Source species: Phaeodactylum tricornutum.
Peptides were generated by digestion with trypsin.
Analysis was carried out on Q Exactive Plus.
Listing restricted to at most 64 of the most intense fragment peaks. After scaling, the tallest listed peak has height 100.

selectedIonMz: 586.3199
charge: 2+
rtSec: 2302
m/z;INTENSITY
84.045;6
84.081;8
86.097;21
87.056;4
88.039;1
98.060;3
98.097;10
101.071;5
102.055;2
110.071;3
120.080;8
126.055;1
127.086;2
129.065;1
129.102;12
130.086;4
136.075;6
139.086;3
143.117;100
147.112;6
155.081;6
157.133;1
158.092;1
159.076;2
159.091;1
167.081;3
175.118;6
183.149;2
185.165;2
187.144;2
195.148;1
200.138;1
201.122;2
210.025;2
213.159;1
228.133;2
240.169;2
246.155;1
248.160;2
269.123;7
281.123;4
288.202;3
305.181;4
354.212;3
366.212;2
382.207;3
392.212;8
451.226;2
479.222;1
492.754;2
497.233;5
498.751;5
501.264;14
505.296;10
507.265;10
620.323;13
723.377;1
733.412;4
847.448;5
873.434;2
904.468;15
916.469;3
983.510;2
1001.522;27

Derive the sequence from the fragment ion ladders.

For the precursor at m/z 586.3199 in charge state 2+, the neutral mass is 1170.625 Da.

Take water plus a proton (19.018) as the start and read the y series from the C-terminus:
y1 147.112: +128.094 = K
y2 248.160: +101.048 = T
y3 305.181: +57.021 = G
y4 392.212: +87.031 = S
y5 505.296: +113.084 = L/I
y6 620.323: +115.027 = D
y7 733.412: +113.089 = L/I
y8 847.448: +114.036 = N
y9 904.468: +57.020 = G
y10 1001.522: +97.054 = P
From the final y ion to the whole peptide (MH+): 170.11 = L/I with the terminal +57.02

Peptide matched to the spectrum: [+57.0215]-LPGNIDLSGTK, computed mass 1170.624 Da. The ladders do not distinguish L from I.

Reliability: 0.90
Annotation: K-NH3 immonium 84.081 | L/I immonium 86.097 | N immonium 87.056 | D immonium 88.039 | int PG-CO 127.086 | y1-H2O 129.102 | y1-NH3 130.086 | a1 143.117 | y1 147.112 | int PG 155.081 | int GT 159.076 | int NI-CO 200.138 | int LS 201.122 | int NI 228.133 | a2 240.169 | y2 248.160 | int PGN 269.123 | y3 305.181 | int PGNI 382.207 | y4 392.212 | y10-NH3++ 492.754 | int PGNID 497.233 | y10++ 501.264 | y5 505.296 | y6 620.323 | y7 733.412 | y8 847.448 | y9 904.468 | y10-H2O 983.510 | y10 1001.522